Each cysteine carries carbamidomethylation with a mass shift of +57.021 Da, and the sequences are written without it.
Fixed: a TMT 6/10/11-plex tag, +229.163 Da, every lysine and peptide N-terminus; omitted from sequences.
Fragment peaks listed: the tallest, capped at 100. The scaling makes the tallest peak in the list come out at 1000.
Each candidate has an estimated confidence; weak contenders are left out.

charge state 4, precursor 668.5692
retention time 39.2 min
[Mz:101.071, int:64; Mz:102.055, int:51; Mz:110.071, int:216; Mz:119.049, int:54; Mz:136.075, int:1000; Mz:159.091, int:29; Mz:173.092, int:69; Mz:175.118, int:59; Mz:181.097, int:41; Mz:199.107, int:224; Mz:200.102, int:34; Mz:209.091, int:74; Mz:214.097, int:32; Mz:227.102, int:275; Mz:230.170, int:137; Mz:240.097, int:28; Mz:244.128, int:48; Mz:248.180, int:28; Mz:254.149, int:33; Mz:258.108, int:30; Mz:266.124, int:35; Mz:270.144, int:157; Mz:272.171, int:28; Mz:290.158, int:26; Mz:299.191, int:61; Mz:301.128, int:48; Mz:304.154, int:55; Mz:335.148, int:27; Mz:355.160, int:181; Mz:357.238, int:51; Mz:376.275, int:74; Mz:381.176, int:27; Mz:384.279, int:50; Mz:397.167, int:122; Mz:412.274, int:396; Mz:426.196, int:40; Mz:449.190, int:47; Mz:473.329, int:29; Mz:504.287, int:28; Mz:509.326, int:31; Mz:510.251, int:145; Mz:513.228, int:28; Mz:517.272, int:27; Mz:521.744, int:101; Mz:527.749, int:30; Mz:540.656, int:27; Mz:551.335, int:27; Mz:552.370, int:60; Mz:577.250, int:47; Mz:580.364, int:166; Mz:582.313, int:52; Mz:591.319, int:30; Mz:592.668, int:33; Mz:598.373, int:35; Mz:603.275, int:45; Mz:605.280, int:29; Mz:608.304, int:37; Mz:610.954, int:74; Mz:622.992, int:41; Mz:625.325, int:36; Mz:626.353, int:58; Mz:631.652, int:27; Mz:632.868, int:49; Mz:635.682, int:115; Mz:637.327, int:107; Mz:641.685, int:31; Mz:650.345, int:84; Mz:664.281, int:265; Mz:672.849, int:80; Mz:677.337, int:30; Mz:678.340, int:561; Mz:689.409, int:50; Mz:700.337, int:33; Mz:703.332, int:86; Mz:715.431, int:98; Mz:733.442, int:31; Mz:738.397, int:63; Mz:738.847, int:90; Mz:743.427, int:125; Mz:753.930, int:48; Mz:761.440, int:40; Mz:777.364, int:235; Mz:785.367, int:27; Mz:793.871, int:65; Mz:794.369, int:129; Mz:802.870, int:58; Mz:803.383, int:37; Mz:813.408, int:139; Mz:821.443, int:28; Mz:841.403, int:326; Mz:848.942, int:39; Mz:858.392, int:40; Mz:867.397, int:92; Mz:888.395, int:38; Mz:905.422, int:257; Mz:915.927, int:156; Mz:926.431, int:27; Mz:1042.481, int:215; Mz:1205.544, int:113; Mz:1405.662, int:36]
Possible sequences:
1. S[+79.9663]LPAYPEQASLYHQISQNCR (firm)
Mods: phosphorylation on S1; Calculated mass: 2670.2464 Da; Precursor error: +0.5 ppm; Bonds covered: 16 of 19; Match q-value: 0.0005; Source protein: Protein phosphatase 1 regulatory subunit 3G (si:ch211-152c8.5, A0A8M2B9X2); Position in protein: 73-92; Species: Danio rerio; Measured neutral mass: 2670.248 Da
Explained peaks:
101.071 → imm. Q
102.055 → imm. E
110.071 → imm. H
136.075 → imm. Y
175.118 → y1
199.107 → internal PE-CO
200.102 → internal QA
209.091 → internal PE-H2O
227.102 → internal PE
230.170 → whole tag
240.097 → internal EQ-H2O
258.108 → internal EQ
266.124 → internal HQ
301.128 → internal YH
335.148 → y2
355.160 → internal PEQ
397.167 → b1
412.274 → b2-H3PO4
426.196 → internal PEQA
449.190 → y3
509.326 → b3-H3PO4
510.251 → b2
513.228 → y8-NH3²⁺
521.744 → y8²⁺
577.250 → y4
580.364 → b4-H3PO4
603.275 → y9²⁺
610.954 → y15³⁺
650.345 → a4
664.281 → y5
678.340 → b4
703.332 → y11²⁺
738.847 → y12²⁺
743.427 → b5-H3PO4
777.364 → y6
793.871 → y13-H2O²⁺
794.369 → y13-NH3²⁺
813.408 → a5
841.403 → b5
858.392 → y14-H2O²⁺
867.397 → y14²⁺
888.395 → y7-NH3
905.422 → y7
915.927 → y15²⁺
1042.481 → y8
1205.544 → y9
1405.662 → y11

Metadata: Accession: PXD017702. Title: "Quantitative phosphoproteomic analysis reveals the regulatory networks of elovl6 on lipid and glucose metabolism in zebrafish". Biological source: Danio rerio. The digesting enzyme was trypsin. Run on Q Exactive Plus, fragmented with HCD.